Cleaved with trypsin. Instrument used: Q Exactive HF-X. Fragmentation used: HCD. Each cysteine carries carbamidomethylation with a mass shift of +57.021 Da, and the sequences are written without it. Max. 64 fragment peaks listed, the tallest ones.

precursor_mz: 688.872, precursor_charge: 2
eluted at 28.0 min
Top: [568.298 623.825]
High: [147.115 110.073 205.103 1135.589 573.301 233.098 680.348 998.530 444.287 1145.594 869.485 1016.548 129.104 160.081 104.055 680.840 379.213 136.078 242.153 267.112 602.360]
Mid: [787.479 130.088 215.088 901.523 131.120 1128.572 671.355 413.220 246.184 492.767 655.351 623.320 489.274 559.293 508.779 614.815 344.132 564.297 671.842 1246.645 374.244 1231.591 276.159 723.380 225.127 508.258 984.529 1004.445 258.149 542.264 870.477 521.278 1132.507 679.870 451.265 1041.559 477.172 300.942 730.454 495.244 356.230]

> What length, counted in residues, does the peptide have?
11 residues.

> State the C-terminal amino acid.
Lysine, K.

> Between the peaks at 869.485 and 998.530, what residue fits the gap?
For a gap of 129.045, the match is glutamate (E), with residue mass 129.043.

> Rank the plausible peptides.
LQHETILEHEK - high

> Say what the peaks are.
y1	147.12
y2	276.16
y3	413.22
y4	542.26
y5	655.35
y7	869.49
y8	998.53
y9	1135.59
y9²⁺	568.30
b2	242.15
b3	379.21
b4	508.26
y1-H2O	129.10
y1-NH3	130.09
y2-H2O	258.15
y9-H2O²⁺	559.29
y10-H2O²⁺	623.32
b2-NH3	225.13
p-H2O²⁺	679.87
imm. H	110.07

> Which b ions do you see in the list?
b2, b3 and b4.

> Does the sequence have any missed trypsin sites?
No missed cleavages.

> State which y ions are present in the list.
y1, y2, y3, y4, y5, y7, y8 and y9.

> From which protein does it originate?
DAK2 domain-containing protein (MX635_04360, A0AAW8R741, Carnobacterium divergens), residues 320 to 330 (shared; other genes: 1).